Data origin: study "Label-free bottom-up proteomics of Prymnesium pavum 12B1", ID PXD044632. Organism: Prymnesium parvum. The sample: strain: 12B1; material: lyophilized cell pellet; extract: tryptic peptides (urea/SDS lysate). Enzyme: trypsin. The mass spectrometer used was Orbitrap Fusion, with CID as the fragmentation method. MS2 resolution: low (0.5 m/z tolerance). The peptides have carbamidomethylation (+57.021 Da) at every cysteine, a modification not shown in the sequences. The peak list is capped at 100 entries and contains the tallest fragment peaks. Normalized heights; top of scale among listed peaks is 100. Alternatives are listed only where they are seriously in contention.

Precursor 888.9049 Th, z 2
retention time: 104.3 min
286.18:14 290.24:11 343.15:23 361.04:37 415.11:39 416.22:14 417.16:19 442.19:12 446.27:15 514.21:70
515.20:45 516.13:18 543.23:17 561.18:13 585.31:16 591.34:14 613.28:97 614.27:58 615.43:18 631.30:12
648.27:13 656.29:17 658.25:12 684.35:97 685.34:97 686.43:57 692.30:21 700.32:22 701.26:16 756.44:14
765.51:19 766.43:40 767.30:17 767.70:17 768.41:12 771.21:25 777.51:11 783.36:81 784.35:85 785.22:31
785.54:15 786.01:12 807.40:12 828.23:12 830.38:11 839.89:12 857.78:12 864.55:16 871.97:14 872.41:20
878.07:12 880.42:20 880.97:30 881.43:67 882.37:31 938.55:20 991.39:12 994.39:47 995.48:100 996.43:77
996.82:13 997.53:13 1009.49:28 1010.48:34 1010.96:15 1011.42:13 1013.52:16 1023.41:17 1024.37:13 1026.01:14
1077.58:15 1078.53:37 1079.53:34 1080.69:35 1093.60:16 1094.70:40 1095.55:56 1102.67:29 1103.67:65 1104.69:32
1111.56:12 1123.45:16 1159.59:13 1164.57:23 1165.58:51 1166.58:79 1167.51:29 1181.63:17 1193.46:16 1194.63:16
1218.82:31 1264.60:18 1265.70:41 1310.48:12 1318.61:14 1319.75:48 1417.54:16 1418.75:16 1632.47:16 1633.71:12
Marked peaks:
684.35	b7
613.28	b6
783.36	b8
514.21	b5
994.39	y8
415.11	b4
361.04	y3
343.15	y3-H2O
1164.57	y10
656.29	a7
585.31	a6
1093.60	y9
416.22	b4+i
286.18	b3
Top candidate: [Formyl]-EGAEVVAVNDPFCDVK
How sure: strong, 90%
PTMs: formylation on the N-terminus; Error: -4.7 ppm; Share of listed intensity explained: 21%; Precursor neutral mass: 1775.795 Da; Order not shown by the fragments: E1-A3, N9-C13, D14-K16